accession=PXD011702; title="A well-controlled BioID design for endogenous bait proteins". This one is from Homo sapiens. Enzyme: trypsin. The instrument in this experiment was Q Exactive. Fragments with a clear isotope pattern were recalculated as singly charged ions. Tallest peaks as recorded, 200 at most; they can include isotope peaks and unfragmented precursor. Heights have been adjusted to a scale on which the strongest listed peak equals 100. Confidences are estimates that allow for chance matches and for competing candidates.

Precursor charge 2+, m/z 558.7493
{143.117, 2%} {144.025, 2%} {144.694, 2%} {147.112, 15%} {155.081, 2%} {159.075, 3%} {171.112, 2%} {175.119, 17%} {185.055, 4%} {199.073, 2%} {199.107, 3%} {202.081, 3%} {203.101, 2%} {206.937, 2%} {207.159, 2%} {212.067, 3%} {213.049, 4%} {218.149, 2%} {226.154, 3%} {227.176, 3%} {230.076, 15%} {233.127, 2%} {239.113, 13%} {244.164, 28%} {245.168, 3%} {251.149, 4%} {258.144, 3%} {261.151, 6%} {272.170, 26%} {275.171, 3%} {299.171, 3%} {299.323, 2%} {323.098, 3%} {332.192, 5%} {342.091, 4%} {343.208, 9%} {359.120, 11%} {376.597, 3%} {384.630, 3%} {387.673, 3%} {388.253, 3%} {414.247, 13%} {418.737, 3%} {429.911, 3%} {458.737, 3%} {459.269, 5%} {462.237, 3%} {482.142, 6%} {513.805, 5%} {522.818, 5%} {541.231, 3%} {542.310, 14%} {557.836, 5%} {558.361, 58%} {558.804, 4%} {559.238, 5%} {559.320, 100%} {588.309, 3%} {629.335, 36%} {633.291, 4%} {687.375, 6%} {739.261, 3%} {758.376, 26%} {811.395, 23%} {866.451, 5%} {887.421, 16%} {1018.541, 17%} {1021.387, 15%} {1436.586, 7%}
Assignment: DNEESQAAPR
Confidence: 99%
Calculated monoisotopic mass: 1115.4843 Da | Error: -0.3 ppm | Matched intensity: 32% | Cleavages seen: 8 of 9 | From protein: Isoform 3 of Tudor domain-containing protein 3 (TDRD3, Q9H7E2-3) | Residues: 84-93 | Species: Homo sapiens | Order not fixed by the main ion series: D1-N2
Interpreted peaks: 175.119 y1; 202.081 a2; 212.067 b2-H2O; 213.049 b2-NH3; 230.076 b2; 272.170 y2; 342.091 b3-NH3; 343.208 y3; 359.120 b3; 414.247 y4; 542.310 y5; 629.335 y6; 758.376 y7; 887.421 y8